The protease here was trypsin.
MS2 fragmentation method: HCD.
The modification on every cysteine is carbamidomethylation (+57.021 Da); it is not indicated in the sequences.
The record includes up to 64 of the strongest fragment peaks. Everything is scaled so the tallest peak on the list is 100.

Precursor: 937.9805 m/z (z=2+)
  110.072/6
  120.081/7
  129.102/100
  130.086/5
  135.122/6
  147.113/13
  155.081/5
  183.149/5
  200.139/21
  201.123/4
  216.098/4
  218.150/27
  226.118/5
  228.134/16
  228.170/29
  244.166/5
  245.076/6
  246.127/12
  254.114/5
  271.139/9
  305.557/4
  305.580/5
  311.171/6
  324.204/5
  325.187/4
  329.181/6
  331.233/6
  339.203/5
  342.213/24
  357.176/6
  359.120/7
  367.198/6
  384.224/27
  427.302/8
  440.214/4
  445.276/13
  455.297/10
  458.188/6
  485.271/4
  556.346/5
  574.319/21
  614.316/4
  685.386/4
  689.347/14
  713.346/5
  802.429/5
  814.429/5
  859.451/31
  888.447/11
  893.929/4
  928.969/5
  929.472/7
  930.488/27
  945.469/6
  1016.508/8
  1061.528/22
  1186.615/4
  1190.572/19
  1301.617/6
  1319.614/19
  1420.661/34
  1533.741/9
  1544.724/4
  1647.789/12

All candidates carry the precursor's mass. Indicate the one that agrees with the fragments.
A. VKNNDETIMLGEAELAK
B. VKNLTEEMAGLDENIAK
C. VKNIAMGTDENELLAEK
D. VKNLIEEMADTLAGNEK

Which one? B, VKNLTEEMAGLDENIAK.

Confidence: confident
What each peak is:
- y1-H2O, 129.102
- y1-NH3, 130.086
- y1, 147.113
- y2-H2O, 200.139
- y2-NH3, 201.123
- y2, 218.150
- NL internal, 228.134
- b2, 228.170
- DE internal, 245.076
- NLT-H2O internal, 311.171
- b3-H2O, 324.204
- b3-NH3, 325.187
- NLT internal, 329.181
- y3, 331.233
- b3, 342.213
- ENI internal, 357.176
- DEN internal, 359.120
- a4, 427.302
- y4, 445.276
- b4, 455.297
- b5, 556.346
- y5, 574.319
- b6, 685.386
- y6, 689.347
- y7, 802.429
- b7, 814.429
- y8, 859.451
- y16++, 888.447
- prec-H2O++, 928.969
- prec-NH3++, 929.472
- y9, 930.488
- b8, 945.469
- b9, 1016.508
- y10, 1061.528
- b11, 1186.615
- y11, 1190.572
- y12, 1319.614
- y13, 1420.661
- y14, 1533.741
- b14, 1544.724
- y15, 1647.789